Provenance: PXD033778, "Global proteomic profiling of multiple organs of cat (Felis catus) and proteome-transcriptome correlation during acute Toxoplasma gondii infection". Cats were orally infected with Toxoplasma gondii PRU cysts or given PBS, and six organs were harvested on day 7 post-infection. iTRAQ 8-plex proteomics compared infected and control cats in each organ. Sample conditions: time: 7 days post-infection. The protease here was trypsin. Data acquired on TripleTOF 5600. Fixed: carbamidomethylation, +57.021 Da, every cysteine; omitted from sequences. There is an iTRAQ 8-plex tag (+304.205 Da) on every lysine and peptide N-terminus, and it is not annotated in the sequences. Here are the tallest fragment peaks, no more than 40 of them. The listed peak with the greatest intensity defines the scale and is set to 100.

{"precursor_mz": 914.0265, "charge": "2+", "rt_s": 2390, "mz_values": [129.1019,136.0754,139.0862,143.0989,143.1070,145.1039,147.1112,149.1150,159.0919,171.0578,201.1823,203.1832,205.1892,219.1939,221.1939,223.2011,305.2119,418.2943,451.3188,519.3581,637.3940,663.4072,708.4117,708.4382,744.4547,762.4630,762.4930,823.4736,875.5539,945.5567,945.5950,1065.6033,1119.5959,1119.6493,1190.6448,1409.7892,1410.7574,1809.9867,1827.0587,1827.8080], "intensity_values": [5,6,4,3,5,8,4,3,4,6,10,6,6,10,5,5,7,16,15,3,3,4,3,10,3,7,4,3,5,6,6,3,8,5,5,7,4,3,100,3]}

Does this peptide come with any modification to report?
No.

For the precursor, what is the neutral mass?
(m/z − 1.00728) × 2 = 1826.038 Da.

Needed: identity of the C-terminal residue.
Lysine, i.e. K.

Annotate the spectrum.
1827.0587 = p, 418.2943 = b1, 451.3188 = y1, 708.4382 = y3, 305.2119 = cleaved tag, 762.4630 = b5, 1190.6448 = b9, 875.5539 = b6, 159.0919 = imm. W, 663.4072 = b4, 744.4547 = b5-H2O, 823.4736 = y4, 637.3940 = y2, 1065.6033 = y6

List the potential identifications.
LTGSVLEDAWK [99%]

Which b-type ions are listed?
b1, b4, b5, b6 and b9.